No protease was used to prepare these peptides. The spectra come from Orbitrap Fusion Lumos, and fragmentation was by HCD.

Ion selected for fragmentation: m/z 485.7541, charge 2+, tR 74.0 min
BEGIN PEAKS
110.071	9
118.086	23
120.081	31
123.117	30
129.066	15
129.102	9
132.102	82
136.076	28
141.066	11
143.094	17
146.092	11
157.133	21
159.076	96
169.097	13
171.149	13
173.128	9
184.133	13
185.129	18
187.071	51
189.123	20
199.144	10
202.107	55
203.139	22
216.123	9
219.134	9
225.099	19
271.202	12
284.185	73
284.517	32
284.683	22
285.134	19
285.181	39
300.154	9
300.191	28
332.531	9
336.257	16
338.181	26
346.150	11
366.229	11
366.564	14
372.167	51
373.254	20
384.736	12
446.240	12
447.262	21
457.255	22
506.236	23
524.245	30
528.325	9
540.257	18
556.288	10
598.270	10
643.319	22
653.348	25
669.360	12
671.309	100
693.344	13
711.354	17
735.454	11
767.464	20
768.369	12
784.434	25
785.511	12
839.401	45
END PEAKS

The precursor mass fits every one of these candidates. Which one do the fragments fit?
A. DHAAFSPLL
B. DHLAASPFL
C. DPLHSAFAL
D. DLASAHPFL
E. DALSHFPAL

(E)
Matched b and y ions: 2 for A, 2 for B, 4 for C, 3 for D and 11 for E.

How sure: 0.99
Fragment assignments: 132.102 (y1), 203.139 (y2), 300.191 (y3), 447.262 (y4), 784.434 (y7), 187.071 (b2), 300.154 (b3), 524.245 (b5), 671.309 (b6), 768.369 (b7), 839.401 (b8), 185.129 (y2-H2O), 653.348 (y6-H2O), 506.236 (b5-H2O), 159.076 (a2), 643.319 (a6), 169.097 (internal-PA), 225.099 (internal-SH), 285.134 (internal-HF), 338.181 (internal-LSH), 372.167 (internal-SHF), 110.071 (immonium H), 120.081 (immonium F)